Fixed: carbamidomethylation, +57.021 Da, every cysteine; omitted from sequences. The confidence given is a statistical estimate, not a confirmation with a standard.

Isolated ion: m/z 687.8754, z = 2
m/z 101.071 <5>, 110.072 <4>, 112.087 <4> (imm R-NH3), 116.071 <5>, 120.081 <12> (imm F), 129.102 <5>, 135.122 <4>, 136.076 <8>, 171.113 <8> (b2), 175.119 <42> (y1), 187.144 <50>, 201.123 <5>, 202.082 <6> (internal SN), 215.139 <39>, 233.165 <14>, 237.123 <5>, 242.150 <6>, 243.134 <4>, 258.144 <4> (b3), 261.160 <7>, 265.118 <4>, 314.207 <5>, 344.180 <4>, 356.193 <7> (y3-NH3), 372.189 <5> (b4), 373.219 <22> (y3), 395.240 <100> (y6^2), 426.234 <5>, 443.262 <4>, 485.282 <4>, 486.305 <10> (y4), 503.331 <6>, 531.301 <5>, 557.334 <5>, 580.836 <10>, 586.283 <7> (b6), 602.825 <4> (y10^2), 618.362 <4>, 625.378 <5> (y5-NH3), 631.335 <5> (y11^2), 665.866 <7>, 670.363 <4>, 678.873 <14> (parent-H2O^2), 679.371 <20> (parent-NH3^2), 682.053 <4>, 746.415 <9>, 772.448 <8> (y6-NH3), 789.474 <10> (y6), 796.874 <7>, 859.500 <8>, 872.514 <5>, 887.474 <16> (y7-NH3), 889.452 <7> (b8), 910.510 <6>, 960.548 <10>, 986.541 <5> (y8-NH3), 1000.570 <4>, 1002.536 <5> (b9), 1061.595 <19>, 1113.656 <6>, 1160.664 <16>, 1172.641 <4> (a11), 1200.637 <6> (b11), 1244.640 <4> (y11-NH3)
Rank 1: LGSNVDFRIPTR (prob. 99%)
Modifications: none; Chemical formula: C60H99N19O18; Calculated monoisotopic mass: 1373.7415 Da; Bond coverage: 8 of 11; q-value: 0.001; Protein match: Collagen alpha-1(IX) chain (Col9a1, Q05722)

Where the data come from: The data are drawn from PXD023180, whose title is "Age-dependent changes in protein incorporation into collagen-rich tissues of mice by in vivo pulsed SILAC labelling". The biological source of the sample is Mus musculus. The sample: treatment: pulsed SILAC heavy lysine diet. Proteins were cut into peptides with trypsin. The data were collected using HCD fragmentation.